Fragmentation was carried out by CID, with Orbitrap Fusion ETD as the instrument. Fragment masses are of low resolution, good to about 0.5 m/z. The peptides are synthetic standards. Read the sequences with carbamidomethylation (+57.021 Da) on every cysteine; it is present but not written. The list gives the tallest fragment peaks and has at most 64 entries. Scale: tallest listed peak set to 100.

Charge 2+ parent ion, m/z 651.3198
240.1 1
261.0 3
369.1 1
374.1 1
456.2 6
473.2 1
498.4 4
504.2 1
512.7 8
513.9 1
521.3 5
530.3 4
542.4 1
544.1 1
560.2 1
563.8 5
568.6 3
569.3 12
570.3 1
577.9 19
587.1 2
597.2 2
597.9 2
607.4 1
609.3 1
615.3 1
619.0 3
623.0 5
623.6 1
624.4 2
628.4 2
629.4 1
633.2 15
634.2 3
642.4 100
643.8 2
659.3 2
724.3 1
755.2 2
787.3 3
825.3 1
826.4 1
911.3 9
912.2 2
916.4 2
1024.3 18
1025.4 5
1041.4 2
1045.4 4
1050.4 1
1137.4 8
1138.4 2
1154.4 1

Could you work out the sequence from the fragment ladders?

The neutral mass of the precursor (m/z 651.3198, 2+) is 1300.625 Da.

y ladder (C-terminus first), start = water + proton (19.018):
y2 261.0: +242.0 = possibly E + L/I, or K/Q + N (order not shown)
y3 374.1: +113.1 = L/I
y4 530.3: +156.2 = R
y5 659.3: +129.0 = E
y6 787.3: +128.0 = K/Q
y7 916.4: +129.1 = E
y8 1045.4: +129.0 = E
MH+ - last y ion: 256.2 = maybe K/Q + K/Q

b ions, from the N-terminus, starting at a proton (1.007):
b? 1041.4: +1040.4 = a stretch that the mass alone does not identify
b? 1154.4: +113.0 = L/I
Step from the final b ion to the whole peptide (MH+ - H2O): 129.2 = E

That gives [256.2]EE(K/Q)ERLLE; these steps do not settle the rest. Any L could be I.

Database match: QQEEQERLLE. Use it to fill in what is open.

QQ weighs 256.117, for the gap of 256.2.
Its calculated mass is 1300.626 Da, and the precursor gives 1300.625.

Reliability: 99%
Fragment ions: 261.0 is y2, 374.1 is y3, 530.3 is y4, 659.3 is y5, 787.3 is y6, 916.4 is y7, 1045.4 is y8, 1041.4 is b8, 521.3 is b8^2, 1154.4 is b9, 577.9 is b9^2, 911.3 is b7-NH3, 1024.3 is b8-NH3, 1137.4 is b9-NH3, 512.7 is b8-NH3^2 or b8-H2O^2, 569.3 is b9-NH3^2 or b9-H2O^2, 642.4 is p-H2O^2, 912.2 is b7-NH3 13C, 1025.4 is b8-NH3 13C, 1138.4 is b9-NH3 13C